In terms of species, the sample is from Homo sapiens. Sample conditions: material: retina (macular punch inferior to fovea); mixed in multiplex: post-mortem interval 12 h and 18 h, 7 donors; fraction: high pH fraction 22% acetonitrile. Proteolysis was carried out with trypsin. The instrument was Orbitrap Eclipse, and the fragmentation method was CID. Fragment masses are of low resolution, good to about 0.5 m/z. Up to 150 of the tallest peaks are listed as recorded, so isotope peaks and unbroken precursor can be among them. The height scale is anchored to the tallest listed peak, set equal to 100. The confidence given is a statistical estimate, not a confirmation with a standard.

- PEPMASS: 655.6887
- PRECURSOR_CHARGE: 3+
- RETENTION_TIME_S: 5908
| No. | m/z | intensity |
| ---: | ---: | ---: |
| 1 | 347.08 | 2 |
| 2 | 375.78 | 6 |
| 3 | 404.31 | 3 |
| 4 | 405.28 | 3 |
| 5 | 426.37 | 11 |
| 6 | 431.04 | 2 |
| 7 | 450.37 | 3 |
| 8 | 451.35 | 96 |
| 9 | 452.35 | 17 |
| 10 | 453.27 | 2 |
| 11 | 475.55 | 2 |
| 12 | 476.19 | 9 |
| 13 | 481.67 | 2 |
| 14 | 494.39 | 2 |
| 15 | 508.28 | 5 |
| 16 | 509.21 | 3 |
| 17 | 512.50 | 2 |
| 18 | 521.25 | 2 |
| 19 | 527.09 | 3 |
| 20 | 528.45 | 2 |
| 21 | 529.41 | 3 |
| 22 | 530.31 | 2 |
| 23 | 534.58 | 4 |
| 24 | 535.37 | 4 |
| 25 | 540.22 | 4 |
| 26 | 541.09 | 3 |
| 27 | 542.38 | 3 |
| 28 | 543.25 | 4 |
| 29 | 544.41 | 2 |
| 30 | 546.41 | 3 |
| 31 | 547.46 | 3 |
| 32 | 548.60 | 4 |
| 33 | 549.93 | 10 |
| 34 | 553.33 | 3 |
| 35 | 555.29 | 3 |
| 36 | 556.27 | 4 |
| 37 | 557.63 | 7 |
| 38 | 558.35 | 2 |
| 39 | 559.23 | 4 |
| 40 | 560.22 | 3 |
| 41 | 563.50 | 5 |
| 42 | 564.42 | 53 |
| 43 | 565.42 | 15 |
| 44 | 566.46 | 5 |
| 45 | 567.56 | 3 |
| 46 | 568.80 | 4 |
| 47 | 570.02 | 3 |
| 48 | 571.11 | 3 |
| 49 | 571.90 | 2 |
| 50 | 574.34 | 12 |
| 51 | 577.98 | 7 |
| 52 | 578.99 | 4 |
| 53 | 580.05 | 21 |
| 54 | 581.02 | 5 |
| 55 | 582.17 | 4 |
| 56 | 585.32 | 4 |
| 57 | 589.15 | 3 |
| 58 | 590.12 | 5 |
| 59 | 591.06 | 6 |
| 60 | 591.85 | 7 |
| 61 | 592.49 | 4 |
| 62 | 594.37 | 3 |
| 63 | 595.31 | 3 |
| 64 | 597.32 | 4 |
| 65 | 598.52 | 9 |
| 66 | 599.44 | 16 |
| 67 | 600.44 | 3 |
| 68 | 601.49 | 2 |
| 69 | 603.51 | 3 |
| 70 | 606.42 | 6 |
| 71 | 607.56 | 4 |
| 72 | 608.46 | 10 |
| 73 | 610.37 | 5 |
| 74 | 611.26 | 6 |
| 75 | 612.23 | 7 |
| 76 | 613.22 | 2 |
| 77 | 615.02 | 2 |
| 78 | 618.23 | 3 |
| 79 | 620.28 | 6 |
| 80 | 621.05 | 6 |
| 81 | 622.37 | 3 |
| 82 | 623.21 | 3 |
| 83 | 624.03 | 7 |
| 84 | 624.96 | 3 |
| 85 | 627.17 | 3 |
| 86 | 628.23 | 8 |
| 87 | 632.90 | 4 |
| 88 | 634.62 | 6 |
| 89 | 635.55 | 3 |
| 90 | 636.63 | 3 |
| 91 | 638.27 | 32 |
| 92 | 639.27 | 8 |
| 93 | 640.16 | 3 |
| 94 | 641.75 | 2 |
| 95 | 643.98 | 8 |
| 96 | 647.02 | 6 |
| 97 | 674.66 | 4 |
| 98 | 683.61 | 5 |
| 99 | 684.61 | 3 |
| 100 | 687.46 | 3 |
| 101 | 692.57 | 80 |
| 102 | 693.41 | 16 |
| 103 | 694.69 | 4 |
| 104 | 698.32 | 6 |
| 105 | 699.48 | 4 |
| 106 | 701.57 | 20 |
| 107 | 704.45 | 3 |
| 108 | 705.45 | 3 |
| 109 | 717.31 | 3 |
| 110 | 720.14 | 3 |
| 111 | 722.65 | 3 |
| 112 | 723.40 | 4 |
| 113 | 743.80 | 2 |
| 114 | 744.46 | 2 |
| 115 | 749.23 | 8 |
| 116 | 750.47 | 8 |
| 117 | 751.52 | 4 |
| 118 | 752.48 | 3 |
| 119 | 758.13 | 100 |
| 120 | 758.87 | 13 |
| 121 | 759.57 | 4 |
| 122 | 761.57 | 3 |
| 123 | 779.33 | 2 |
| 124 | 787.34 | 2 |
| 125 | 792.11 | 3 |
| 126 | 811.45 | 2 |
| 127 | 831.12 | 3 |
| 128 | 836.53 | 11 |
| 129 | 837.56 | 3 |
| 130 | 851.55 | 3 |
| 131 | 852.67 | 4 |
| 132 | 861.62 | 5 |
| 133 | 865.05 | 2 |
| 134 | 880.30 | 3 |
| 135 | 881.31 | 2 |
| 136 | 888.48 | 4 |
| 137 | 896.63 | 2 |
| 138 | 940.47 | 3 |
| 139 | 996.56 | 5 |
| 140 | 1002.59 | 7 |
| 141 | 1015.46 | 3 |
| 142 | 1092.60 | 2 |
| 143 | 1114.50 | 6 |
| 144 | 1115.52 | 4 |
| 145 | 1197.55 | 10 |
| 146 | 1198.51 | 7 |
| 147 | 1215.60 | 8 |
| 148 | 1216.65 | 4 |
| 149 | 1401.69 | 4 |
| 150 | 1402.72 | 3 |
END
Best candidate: NETVDVEDIVTWLK[TMTpro]
Conf.: 99%
Mods: a TMTpro tag on K14 | Chemical formula: C82[13C]7H142N18[15N]2O29 | Precursor error: +0.8 ppm | Share of listed intensity explained: 47% | Backbone bonds with an ion: 7 of 13 | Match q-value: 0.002 | Protein's organism: Homo sapiens | Precursor neutral mass: 1964.044 Da | Residues the ladder does not order: N1-D5, V6-E7, D8-I9
Matched peaks: y_4^2 or b_4-18 = 426.37, y_1 = 451.35, y_1 13C = 452.35, y_5^2 = 476.19, b_5 = 559.23, y_2 = 564.42, y_2 13C = 565.42, b_11-18^2 = 599.44, b_11^2 = 608.46, b_12-18^2 = 692.57, b_12^2 = 701.57, y_3 = 750.47, y_3 13C = 751.52, b_13^2 = 758.13, b_7 = 787.34, y_4 = 851.55, b_9 = 1015.46, b_10 = 1114.50, b_10 13C = 1115.52, b_11-18 = 1197.55, b_11-18 13C = 1198.51, b_11 = 1215.60, b_11 13C = 1216.65, b_12 = 1401.69, b_12 13C = 1402.72